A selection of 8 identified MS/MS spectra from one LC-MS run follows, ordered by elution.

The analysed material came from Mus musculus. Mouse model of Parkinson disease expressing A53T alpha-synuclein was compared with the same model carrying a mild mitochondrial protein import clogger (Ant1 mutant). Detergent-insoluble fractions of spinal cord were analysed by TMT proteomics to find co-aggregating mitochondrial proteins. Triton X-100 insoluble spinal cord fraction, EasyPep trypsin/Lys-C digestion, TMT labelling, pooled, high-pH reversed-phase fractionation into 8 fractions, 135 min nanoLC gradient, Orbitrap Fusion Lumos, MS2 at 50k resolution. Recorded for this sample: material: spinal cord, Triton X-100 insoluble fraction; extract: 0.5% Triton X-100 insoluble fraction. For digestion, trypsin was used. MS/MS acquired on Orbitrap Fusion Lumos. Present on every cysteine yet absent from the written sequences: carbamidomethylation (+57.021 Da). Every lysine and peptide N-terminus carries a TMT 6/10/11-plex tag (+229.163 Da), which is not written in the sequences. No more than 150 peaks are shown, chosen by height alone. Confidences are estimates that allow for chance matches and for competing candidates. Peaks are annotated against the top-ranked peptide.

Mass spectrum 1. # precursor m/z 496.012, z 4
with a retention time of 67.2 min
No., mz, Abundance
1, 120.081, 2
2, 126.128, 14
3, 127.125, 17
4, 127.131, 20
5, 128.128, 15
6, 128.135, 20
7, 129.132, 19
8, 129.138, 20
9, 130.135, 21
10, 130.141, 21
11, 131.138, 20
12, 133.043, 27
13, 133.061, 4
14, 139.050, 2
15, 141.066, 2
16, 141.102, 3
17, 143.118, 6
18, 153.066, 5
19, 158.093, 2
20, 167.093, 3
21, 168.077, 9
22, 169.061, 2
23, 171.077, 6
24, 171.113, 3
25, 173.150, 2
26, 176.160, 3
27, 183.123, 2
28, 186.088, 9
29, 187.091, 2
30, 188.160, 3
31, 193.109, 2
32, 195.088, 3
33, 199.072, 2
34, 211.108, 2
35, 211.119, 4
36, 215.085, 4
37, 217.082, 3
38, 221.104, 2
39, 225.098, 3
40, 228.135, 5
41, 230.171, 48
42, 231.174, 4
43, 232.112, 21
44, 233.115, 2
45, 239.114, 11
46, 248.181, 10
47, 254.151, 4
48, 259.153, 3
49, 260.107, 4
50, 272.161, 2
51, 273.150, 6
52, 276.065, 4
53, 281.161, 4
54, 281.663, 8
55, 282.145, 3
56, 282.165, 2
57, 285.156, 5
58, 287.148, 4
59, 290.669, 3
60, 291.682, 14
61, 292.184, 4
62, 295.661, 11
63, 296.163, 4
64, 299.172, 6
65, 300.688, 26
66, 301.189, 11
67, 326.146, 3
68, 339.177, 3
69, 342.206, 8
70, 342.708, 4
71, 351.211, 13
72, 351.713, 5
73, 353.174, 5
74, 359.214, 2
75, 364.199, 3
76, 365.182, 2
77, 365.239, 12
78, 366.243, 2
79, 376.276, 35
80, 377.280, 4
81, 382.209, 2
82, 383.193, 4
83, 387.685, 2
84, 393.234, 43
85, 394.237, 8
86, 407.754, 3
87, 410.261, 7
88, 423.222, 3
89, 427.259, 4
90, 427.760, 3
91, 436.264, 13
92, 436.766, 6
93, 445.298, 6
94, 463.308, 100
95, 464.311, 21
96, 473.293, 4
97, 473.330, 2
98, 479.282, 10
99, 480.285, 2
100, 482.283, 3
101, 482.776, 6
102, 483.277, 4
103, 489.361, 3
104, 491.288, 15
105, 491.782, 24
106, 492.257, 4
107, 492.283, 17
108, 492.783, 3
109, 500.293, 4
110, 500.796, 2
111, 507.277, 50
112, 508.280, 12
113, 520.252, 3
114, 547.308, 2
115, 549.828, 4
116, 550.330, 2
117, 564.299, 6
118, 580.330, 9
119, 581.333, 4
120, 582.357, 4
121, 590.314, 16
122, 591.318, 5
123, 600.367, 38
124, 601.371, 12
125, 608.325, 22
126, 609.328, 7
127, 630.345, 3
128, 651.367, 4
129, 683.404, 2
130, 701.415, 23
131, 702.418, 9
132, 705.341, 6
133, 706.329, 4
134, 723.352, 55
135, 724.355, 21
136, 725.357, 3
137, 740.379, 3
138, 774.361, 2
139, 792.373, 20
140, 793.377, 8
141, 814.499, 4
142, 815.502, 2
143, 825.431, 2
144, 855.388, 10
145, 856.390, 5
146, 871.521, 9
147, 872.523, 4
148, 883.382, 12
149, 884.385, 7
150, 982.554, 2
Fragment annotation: {"126.13": "reporter", "127.13": "reporter", "127.13": "reporter", "128.13": "reporter", "128.14": "reporter", "129.13": "reporter", "129.14": "reporter", "130.14": "reporter", "130.14": "reporter", "131.14": "reporter", "133.04": "immonium C(cam)", "143.12": "internal GL-CO", "158.09": "internal QG-CO", "171.11": "internal GL", "186.09": "internal QG", "187.09": "internal QG 13C", "199.07": "internal TD-H2O", "211.12": "internal TH-CO", "217.08": "internal TD", "221.10": "internal TH-H2O", "225.10": "internal HS", "228.14": "internal VQ", "230.17": "intact tag", "231.17": "intact tag 13C", "232.11": "internal CV-CO", "233.12": "internal CV-CO 13C", "239.11": "internal TH", "254.15": "internal GLT-H2O", "260.11": "internal CV", "272.16": "internal GLT", "276.07": "internal DC", "285.16": "internal VQG", "291.68": "y3-H2O++", "292.18": "y3-H2O++ 13C", "299.17": "internal QGL", "300.69": "y3++", "301.19": "y3++ 13C", "326.15": "internal THS", "342.21": "y4-H2O++", "342.71": "y4-H2O++ 13C", "351.21": "y4++", "351.71": "y4++ 13C", "365.24": "a1", "366.24": "a1 13C", "376.28": "y1", "377.28": "y1 13C", "393.23": "b1", "394.24": "b1 13C", "407.75": "y5++", "427.26": "y6-H2O++", "427.76": "y6-H2O++ 13C", "436.26": "y6++", "436.77": "y6++ 13C", "445.30": "y2-H2O", "463.31": "y2", "464.31": "y2 13C", "479.28": "a2", "480.29": "a2 13C", "491.29": "y7-H2O++", "491.78": "y7-NH3++", "492.26": "y11+++", "492.28": "y7-NH3++ 13C", "492.78": "y7-NH3++ 13C2", "500.29": "y7++", "500.80": "y7++ 13C", "507.28": "b2", "508.28": "b2 13C", "549.83": "y8++", "550.33": "y8++ 13C", "580.33": "a3", "581.33": "a3 13C", "582.36": "y3-H2O", "590.31": "b3-H2O", "591.32": "b3-H2O 13C", "600.37": "y3", "601.37": "y3 13C", "608.33": "b3", "609.33": "b3 13C", "683.40": "y4-H2O", "701.42": "y4", "702.42": "y4 13C", "705.34": "b4-H2O", "706.33": "b4-NH3", "723.35": "b4", "724.36": "b4 13C", "725.36": "b4 13C2", "814.50": "y5", "815.50": "y5 13C", "855.39": "a5", "856.39": "a5 13C", "871.52": "y6", "872.52": "y6 13C", "883.38": "b5", "884.39": "b5 13C", "982.55": "y7-NH3"}
What it could be:
* YNTDCVQGLTHSK (confidence 99%)

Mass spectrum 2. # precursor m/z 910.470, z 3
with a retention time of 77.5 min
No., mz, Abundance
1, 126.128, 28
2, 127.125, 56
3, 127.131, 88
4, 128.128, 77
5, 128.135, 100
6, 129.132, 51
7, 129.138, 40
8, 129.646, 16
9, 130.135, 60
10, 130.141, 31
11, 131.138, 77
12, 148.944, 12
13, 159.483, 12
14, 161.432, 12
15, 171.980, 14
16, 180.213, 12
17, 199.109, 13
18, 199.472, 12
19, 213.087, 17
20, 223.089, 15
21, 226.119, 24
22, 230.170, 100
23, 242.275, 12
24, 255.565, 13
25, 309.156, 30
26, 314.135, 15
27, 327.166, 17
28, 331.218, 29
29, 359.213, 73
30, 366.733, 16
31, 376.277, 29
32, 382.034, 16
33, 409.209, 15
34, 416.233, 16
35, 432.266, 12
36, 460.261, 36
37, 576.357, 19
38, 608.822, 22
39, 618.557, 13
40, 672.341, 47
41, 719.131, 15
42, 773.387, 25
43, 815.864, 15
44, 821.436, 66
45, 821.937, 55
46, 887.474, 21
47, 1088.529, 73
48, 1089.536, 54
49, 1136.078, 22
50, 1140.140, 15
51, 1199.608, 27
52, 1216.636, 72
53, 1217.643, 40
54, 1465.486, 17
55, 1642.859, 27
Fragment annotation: {"126.13": "reporter", "127.13": "reporter", "127.13": "reporter", "128.13": "reporter", "128.14": "reporter", "129.13": "reporter", "129.14": "reporter", "130.14": "reporter", "130.14": "reporter", "131.14": "reporter", "199.11": "internal TP", "213.09": "internal PD", "226.12": "internal PQ", "230.17": "intact tag", "309.16": "internal PQT-H2O", "314.14": "internal TPD", "327.17": "internal PQT", "331.22": "a1", "359.21": "b1", "366.73": "y4++", "376.28": "y1", "432.27": "a2", "460.26": "b2", "576.36": "y3", "608.82": "y8++", "672.34": "b4", "773.39": "b5", "821.44": "y12++", "821.94": "y12++ 13C", "1088.53": "b8", "1089.54": "b8 13C", "1199.61": "y8-NH3", "1216.64": "y8", "1217.64": "y8 13C"}
What it could be:
* ETPDTLSDPQTVPEEEREAK (confidence 90%)

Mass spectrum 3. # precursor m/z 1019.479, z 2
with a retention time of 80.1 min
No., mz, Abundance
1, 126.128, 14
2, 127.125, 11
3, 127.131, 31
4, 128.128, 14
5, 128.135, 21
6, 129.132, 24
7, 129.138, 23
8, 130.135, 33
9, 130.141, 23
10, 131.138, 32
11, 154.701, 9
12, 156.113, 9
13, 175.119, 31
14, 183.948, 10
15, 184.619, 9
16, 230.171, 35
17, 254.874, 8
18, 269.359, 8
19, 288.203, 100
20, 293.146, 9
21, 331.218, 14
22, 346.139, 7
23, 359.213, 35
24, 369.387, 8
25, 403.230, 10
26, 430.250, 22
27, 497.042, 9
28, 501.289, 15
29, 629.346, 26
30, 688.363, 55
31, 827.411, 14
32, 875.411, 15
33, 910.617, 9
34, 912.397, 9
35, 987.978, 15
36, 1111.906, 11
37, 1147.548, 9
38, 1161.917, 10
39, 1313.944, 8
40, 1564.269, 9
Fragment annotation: {"126.13": "reporter", "127.13": "reporter", "127.13": "reporter", "128.13": "reporter", "128.14": "reporter", "129.13": "reporter", "129.14": "reporter", "130.14": "reporter", "130.14": "reporter", "131.14": "reporter", "175.12": "y1", "230.17": "intact tag", "288.20": "y2", "331.22": "a1", "359.21": "b1", "403.23": "y3", "430.25": "b2", "501.29": "b3", "629.35": "b4", "688.36": "y6", "875.41": "b6"}
What it could be:
* EAAQMDM(ox)VNDGVEDLR (confidence 85%)
* EAAQM(ox)DMVNDGVEDLR (confidence 10%)
Too few site-determining ions to place the modification firmly.

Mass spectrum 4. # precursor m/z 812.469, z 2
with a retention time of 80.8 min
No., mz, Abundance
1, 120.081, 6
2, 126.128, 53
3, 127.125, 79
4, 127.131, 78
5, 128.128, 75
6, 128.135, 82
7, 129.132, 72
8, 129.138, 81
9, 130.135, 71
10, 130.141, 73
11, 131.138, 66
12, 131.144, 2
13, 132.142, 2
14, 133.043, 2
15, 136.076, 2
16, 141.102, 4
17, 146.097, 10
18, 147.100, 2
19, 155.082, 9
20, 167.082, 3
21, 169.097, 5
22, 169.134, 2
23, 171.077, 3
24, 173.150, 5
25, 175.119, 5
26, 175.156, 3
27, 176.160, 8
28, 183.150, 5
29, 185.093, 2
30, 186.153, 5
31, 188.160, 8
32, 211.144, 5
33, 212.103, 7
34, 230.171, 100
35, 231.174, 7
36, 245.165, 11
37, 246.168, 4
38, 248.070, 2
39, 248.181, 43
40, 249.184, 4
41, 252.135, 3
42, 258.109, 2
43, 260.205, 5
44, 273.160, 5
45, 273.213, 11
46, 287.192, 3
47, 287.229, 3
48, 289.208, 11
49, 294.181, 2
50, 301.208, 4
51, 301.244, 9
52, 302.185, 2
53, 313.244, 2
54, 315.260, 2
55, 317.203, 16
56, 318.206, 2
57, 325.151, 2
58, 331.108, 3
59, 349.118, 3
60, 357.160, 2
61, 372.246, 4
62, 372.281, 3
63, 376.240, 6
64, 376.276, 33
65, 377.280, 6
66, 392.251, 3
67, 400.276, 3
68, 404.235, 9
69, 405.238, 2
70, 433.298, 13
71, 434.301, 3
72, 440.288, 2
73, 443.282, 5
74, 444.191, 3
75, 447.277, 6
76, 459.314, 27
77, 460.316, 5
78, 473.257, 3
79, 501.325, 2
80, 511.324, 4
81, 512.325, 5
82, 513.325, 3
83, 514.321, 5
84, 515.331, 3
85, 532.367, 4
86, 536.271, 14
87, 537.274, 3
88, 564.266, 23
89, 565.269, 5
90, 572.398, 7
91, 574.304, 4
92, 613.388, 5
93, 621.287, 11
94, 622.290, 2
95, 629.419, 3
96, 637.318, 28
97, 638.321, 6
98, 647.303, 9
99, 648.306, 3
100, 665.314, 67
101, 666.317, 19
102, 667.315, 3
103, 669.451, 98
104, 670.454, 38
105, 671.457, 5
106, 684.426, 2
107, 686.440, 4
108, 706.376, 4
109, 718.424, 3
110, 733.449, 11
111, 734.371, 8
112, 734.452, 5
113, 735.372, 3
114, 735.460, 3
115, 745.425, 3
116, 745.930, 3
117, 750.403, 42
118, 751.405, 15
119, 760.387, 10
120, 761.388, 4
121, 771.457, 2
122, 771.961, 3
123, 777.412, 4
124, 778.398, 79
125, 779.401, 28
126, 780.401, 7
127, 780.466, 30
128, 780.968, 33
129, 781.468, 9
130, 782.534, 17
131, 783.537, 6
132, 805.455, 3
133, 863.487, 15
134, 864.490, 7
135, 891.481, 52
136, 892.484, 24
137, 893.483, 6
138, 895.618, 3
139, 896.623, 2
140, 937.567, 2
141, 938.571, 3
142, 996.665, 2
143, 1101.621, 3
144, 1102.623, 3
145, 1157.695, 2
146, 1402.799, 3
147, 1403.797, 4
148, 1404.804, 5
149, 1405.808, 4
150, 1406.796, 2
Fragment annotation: {"126.13": "reporter", "127.13": "reporter", "127.13": "reporter", "128.13": "reporter", "128.14": "reporter", "129.13": "reporter", "129.14": "reporter", "130.14": "reporter", "130.14": "reporter", "131.14": "reporter", "131.14": "reporter", "132.14": "reporter 13C", "133.04": "immonium C(cam)", "230.17": "intact tag", "231.17": "intact tag 13C", "289.21": "a1", "317.20": "b1", "318.21": "b1 13C", "331.11": "internal SCT-H2O", "349.12": "internal SCT", "376.24": "a2", "376.28": "y1", "377.28": "y1 13C", "404.24": "b2", "405.24": "b2 13C", "459.31": "y2-CH4SO", "460.32": "y2-CH4SO 13C", "536.27": "a3", "537.27": "a3 13C", "564.27": "b3", "565.27": "b3 13C", "572.40": "y3-CH4SO", "637.32": "a4", "638.32": "a4 13C", "647.30": "b4-H2O", "648.31": "b4-H2O 13C", "665.31": "b4", "666.32": "b4 13C", "667.32": "b4 13C2", "669.45": "y4-CH4SO", "670.45": "y4-CH4SO 13C", "671.46": "y4-CH4SO 13C2", "733.45": "y4", "734.45": "y4 13C", "735.46": "y4 13C2", "750.40": "a5", "751.41": "a5 13C", "760.39": "b5-H2O", "761.39": "b5-H2O 13C", "778.40": "b5", "779.40": "b5 13C", "780.40": "b5 13C2", "780.47": "prec-CH4SO++", "780.97": "prec-CH4SO++ 13C", "781.47": "prec-CH4SO++ 13C2", "782.53": "y5-CH4SO", "783.54": "y5-CH4SO 13C", "863.49": "a6", "864.49": "a6 13C", "891.48": "b6", "892.48": "b6 13C", "893.48": "b6 13C2", "895.62": "y6-CH4SO", "896.62": "y6-CH4SO 13C", "996.67": "y7-CH4SO", "1101.62": "b8", "1102.62": "b8 13C"}
What it could be:
* SSCTIIPLM(ox)K (confidence 99%)

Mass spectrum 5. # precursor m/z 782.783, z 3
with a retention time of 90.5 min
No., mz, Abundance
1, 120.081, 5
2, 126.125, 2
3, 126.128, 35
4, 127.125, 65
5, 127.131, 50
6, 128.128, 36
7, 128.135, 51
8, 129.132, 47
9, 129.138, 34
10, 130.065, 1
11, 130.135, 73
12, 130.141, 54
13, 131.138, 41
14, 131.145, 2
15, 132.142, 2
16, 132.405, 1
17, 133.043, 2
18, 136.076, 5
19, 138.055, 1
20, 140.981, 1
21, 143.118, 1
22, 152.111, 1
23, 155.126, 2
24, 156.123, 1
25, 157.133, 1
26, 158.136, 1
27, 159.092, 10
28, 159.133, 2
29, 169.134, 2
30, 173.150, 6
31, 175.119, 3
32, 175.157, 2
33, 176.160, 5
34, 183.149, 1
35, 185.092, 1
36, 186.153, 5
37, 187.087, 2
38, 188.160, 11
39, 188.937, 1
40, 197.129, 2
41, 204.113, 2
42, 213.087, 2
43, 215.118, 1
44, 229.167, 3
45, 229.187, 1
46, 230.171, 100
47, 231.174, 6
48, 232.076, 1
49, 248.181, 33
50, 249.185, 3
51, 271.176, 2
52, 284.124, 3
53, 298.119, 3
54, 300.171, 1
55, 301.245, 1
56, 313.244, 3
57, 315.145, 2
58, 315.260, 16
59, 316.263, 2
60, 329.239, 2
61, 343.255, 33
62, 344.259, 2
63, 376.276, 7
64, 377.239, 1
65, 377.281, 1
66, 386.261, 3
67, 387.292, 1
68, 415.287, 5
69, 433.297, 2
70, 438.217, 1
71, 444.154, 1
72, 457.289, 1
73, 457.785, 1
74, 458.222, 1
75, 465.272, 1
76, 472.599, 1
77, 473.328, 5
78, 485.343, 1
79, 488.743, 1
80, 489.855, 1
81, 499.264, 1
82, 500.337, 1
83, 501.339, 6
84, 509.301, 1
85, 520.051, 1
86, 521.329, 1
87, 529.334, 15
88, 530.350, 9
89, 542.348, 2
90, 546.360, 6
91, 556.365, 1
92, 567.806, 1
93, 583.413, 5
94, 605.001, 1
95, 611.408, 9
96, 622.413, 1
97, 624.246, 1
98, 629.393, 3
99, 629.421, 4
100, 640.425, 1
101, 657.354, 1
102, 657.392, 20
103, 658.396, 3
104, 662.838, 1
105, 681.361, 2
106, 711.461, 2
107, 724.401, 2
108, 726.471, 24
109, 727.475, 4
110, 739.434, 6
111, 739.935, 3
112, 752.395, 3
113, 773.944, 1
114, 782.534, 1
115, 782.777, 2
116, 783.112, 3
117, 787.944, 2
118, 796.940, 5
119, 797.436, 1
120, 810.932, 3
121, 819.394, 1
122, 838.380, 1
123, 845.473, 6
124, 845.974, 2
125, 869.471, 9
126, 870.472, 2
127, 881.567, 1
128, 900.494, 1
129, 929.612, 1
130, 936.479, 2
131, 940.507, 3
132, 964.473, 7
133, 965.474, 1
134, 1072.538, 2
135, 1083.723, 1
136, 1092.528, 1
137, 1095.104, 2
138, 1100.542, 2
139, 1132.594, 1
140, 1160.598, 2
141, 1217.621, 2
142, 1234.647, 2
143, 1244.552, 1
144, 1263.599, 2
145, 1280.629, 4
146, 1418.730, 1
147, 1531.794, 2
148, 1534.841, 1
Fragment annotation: {"126.13": "reporter", "126.13": "reporter", "127.13": "reporter", "127.13": "reporter", "128.13": "reporter", "128.14": "reporter", "129.13": "reporter", "129.14": "reporter", "130.14": "reporter", "130.14": "reporter", "131.14": "reporter", "131.15": "reporter", "132.14": "reporter 13C", "133.04": "immonium C(cam)", "136.08": "immonium Y", "159.09": "immonium W", "230.17": "intact tag", "231.17": "intact tag 13C", "284.12": "internal PDA", "315.26": "a1", "316.26": "a1 13C", "343.26": "b1", "344.26": "b1 13C", "444.15": "internal PDAC", "473.33": "y2", "501.34": "a2", "529.33": "b2", "530.35": "y3", "611.41": "y4-H2O", "629.39": "a3", "629.42": "y4", "657.39": "b3", "658.40": "b3 13C", "681.36": "internal CYK", "726.47": "y5", "727.48": "y5 13C", "739.43": "y9++", "739.94": "y9++ 13C", "752.40": "internal ACYK", "782.78": "prec+++", "783.11": "prec+++ 13C", "787.94": "y10-H2O++", "796.94": "y10++", "797.44": "y10++ 13C", "810.93": "b9++", "845.47": "y11++", "845.97": "y11++ 13C", "869.47": "b5", "870.47": "b5 13C", "940.51": "b6", "964.47": "internal PDACYK", "965.47": "internal PDACYK 13C", "1072.54": "a7", "1083.72": "y6", "1100.54": "b7", "1263.60": "b8"}
What it could be:
* LWQPDACYKPVGKP (confidence 99%)

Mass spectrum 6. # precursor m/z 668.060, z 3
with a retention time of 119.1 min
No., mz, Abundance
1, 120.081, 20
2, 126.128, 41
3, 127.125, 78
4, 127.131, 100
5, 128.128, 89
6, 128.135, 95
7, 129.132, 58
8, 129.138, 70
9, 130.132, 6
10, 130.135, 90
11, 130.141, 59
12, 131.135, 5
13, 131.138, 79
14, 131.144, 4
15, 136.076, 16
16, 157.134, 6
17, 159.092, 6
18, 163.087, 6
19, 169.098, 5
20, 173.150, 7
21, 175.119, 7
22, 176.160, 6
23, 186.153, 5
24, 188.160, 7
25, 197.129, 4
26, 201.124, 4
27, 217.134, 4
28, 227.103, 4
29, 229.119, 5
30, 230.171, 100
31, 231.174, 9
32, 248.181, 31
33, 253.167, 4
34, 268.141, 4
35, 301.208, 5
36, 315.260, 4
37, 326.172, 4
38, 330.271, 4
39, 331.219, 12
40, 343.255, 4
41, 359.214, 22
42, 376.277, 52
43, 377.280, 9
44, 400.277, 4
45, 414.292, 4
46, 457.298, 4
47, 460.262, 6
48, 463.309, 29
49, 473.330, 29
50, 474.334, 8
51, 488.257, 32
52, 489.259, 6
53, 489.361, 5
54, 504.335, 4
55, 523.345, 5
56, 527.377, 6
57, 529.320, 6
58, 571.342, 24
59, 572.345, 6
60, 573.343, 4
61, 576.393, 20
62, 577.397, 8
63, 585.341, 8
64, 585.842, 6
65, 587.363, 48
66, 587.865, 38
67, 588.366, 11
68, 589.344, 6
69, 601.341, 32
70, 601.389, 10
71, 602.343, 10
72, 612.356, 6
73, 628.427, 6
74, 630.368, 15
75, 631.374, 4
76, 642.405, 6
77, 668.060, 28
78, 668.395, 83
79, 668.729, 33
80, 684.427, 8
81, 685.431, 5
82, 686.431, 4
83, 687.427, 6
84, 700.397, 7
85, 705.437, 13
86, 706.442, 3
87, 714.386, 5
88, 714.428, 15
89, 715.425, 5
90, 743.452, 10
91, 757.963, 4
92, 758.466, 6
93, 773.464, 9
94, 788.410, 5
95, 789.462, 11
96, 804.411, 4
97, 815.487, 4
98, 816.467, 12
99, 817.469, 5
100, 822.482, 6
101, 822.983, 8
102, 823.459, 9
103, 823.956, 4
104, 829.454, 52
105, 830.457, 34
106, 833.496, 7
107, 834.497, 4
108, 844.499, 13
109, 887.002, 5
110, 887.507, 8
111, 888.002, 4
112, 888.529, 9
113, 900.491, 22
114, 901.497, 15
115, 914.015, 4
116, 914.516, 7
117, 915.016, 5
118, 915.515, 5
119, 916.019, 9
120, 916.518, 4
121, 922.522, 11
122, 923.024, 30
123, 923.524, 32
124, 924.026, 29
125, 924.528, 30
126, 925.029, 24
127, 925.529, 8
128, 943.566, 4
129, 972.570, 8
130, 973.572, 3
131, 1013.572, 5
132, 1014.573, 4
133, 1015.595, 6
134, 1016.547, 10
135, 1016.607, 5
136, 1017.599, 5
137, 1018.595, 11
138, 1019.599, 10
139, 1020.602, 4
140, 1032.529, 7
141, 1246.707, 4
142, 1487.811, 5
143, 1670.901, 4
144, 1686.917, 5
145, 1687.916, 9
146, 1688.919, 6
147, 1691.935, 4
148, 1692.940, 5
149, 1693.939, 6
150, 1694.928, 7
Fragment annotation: {"126.13": "reporter", "127.13": "reporter", "127.13": "reporter", "128.13": "reporter", "128.14": "reporter", "129.13": "reporter", "129.14": "reporter", "130.13": "reporter", "130.14": "reporter", "130.14": "reporter", "131.14": "reporter", "131.14": "reporter", "131.14": "reporter", "230.17": "intact tag", "231.17": "intact tag 13C", "331.22": "a1", "359.21": "b1", "376.28": "y1", "377.28": "y1 13C", "460.26": "a2", "463.31": "y2", "488.26": "b2", "489.26": "b2 13C", "576.39": "y3", "577.40": "y3 13C", "585.34": "b8++", "585.84": "b8++ 13C", "587.36": "y8++", "587.87": "y8++ 13C", "588.37": "y8++ 13C2", "601.34": "b3", "602.34": "b3 13C", "668.06": "prec+++", "686.43": "a4", "687.43": "y4-H2O", "705.44": "y4", "706.44": "y4 13C", "714.43": "b4", "715.43": "b4 13C", "757.96": "y11++", "758.47": "y11++ 13C", "815.49": "y5-H2O", "816.47": "y5-NH3", "817.47": "y5-NH3 13C", "822.48": "y12++", "822.98": "y12++ 13C", "829.45": "b5", "830.46": "b5 13C", "833.50": "y5", "834.50": "y5 13C", "900.49": "b6", "901.50": "b6 13C", "972.57": "y6-NH3", "973.57": "y6-NH3 13C", "1013.57": "b7", "1014.57": "b7 13C"}
What it could be:
* EELIDAIRQELSK (confidence 99%)

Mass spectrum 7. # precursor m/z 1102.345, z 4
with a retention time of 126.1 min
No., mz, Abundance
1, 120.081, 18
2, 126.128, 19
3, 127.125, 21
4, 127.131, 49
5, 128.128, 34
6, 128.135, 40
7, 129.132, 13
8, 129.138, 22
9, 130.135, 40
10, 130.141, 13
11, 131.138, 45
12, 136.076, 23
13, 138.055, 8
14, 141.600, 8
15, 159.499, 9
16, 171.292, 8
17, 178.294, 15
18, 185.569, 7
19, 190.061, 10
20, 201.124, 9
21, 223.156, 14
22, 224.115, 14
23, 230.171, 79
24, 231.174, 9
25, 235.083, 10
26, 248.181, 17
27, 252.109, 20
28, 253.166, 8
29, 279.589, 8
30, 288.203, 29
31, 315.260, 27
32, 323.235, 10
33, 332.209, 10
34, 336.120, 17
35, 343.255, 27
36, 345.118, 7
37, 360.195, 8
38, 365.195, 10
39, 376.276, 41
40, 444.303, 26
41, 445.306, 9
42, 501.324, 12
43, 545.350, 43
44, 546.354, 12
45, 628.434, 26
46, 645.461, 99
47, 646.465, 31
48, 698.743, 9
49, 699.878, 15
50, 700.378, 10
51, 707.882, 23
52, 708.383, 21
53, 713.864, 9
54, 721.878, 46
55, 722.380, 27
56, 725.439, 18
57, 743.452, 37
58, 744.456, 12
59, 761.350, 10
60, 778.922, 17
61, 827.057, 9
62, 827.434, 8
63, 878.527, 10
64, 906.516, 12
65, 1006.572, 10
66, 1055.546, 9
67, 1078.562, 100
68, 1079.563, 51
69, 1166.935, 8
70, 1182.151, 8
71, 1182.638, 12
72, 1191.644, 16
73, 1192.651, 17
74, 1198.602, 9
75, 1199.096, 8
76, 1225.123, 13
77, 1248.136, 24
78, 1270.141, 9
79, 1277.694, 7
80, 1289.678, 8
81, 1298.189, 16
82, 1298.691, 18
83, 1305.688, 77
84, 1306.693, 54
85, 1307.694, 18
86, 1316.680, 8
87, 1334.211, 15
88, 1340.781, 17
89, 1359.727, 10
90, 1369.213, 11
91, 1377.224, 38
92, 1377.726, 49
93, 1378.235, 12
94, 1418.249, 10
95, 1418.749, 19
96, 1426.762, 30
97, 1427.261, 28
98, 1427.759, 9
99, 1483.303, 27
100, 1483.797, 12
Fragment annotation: {"120.08": "immonium F", "126.13": "reporter", "127.13": "reporter", "127.13": "reporter", "128.13": "reporter", "128.14": "reporter", "129.13": "reporter", "129.14": "reporter", "130.14": "reporter", "130.14": "reporter", "131.14": "reporter", "136.08": "immonium Y", "201.12": "internal VT", "224.12": "internal NH-CO", "230.17": "intact tag", "231.17": "intact tag 13C", "252.11": "internal NH", "315.26": "a1", "323.24": "y3++", "336.12": "internal YGD", "343.26": "b1", "365.20": "internal LNH", "376.28": "y1", "444.30": "b2", "445.31": "b2 13C", "545.35": "b3", "546.35": "b3 13C", "628.43": "y3-NH3", "645.46": "y3", "646.47": "y3 13C", "721.88": "b11++", "722.38": "b11++ 13C", "725.44": "b5-H2O", "743.45": "b5", "744.46": "b5 13C", "906.52": "b6", "1078.56": "b8", "1079.56": "b8 13C", "1191.64": "b9", "1192.65": "b9 13C", "1277.69": "a10", "1305.69": "b10", "1306.69": "b10 13C", "1307.69": "b10 13C2", "1340.78": "y10"}
What it could be:
* LTTPTYGDLNHLVSATMSGVTTCLRFPGQLNADLRK (confidence 90%)

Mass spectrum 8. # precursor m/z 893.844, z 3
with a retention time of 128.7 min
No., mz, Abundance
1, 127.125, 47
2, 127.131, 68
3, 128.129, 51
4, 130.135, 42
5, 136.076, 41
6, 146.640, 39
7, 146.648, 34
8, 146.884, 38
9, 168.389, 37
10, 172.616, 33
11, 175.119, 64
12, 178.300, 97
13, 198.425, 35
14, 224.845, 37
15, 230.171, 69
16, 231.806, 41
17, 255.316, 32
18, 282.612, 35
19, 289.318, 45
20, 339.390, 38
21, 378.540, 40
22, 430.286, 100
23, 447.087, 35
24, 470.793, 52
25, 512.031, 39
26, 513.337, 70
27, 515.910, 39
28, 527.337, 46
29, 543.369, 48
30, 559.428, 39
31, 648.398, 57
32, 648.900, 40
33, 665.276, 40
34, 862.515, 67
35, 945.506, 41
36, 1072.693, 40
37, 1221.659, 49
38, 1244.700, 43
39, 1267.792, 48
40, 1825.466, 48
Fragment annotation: {"127.13": "reporter", "127.13": "reporter", "128.13": "reporter", "130.14": "reporter", "136.08": "immonium Y", "175.12": "y1", "230.17": "intact tag", "470.79": "b7++", "527.34": "b8++", "648.40": "b10++", "648.90": "b10++ 13C", "862.52": "y7", "1221.66": "y10", "1244.70": "b20-NH3++"}
What it could be:
* VRVPTTGIIEYPFDLQSVIFR (confidence 90%)